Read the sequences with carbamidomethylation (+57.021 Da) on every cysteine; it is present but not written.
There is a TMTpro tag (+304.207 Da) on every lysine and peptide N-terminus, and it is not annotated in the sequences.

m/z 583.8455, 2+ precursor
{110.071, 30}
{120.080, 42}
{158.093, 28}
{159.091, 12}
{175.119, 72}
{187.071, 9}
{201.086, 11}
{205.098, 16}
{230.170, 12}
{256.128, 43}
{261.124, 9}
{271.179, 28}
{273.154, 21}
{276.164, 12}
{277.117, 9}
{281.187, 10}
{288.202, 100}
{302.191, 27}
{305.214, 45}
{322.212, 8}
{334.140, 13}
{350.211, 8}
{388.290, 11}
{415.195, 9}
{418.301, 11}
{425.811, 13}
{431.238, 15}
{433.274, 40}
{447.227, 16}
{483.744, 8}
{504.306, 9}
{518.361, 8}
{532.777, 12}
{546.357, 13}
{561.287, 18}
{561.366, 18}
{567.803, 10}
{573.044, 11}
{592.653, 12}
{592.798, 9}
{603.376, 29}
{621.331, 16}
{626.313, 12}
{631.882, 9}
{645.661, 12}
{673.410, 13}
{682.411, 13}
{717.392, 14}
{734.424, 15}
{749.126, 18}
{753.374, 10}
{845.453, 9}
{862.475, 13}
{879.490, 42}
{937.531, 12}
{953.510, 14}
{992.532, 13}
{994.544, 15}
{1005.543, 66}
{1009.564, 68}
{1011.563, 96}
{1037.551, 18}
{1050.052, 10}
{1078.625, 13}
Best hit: QIGFEIR 95%
Mods: only the fixed ones | Elemental formula: C47[13C]7H88N12[15N]2O14 | Intensity explained: 39% | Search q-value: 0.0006 | Protein: Dedicator of cytokinesis protein 1 (DOCK1, Q14185) | Protein's organism: Homo sapiens
Assigned peaks:
ion	m/z
y(1)	175.119
y(2)	288.202
y(5)	621.331
y(6)	734.424
b(1)	433.274
b(2)	546.357
b(3)	603.376
b(5)	879.490
y(1)-NH3	158.093
y(2)-NH3	271.179
y(6)-NH3	717.392
b(5)-NH3	862.475
a(2)	518.361
internal-GFE	334.140
internal-IGFE	447.227
imm(F)	120.080
intact tag	305.214

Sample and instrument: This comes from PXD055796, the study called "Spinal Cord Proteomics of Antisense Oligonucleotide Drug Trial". Sample organism: Homo sapiens. Sample conditions: run type: fraction series; material: spinal cord tissue; extract: high-pH reversed-phase peptide fraction; fraction: 86. Protease for the digest: trypsin. MS2 spectra: HCD, acquired on Orbitrap Astral.